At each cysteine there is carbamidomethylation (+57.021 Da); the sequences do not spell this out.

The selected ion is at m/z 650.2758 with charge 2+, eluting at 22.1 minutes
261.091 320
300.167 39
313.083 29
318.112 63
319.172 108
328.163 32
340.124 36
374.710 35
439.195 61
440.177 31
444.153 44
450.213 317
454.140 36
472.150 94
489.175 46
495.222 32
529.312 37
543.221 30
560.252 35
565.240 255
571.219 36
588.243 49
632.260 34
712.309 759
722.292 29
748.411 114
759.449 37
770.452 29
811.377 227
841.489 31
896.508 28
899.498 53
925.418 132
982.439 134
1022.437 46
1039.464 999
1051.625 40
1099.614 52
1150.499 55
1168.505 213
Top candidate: MEGGNVFDMGSR
How sure: 99%
Other possibilities: -
Modified residues: none; Chemical formula: C52H82N16O19S2; Theoretical neutral mass: 1298.5384 Da; Neutral mass: 1298.537 Da; Order taken from the database: G10-R12
Ion assignments:
261.091 320 b2
300.167 39 ?
313.083 29 ?
318.112 63 b3
319.172 108 y3
328.163 32 internal GGNV
340.124 36 ?
374.710 35 ?
439.195 61 ?
440.177 31 ?
444.153 44 ?
450.213 317 y4
454.140 36 ?
472.150 94 b5-NH3
489.175 46 b5
495.222 32 ?
529.312 37 ?
543.221 30 ?
560.252 35 a6
565.240 255 y5
571.219 36 b6-NH3
588.243 49 b6
632.260 34 ?
712.309 759 y6
722.292 29 ?
748.411 114 ?
759.449 37 ?
770.452 29 ?
811.377 227 y7
841.489 31 ?
896.508 28 ?
899.498 53 ?
925.418 132 y8
982.439 134 y9
1022.437 46 y10-NH3
1039.464 999 y10
1051.625 40 ?
1099.614 52 ?
1150.499 55 y11-H2O
1168.505 213 y11

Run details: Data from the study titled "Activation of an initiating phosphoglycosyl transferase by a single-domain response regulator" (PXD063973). Organism: Myxococcus xanthus DK 1622. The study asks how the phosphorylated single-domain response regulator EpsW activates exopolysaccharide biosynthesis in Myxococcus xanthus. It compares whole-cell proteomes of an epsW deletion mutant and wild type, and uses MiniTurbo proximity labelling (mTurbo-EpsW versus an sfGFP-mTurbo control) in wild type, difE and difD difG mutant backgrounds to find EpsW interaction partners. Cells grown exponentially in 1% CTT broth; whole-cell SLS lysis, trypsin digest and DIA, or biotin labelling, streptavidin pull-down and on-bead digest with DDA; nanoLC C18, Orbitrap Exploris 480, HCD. The sample: strain: DK1622 background; material: cells. The protein sample was treated with trypsin for digestion. Note that the data were acquired on Orbitrap Exploris 480 with HCD fragmentation.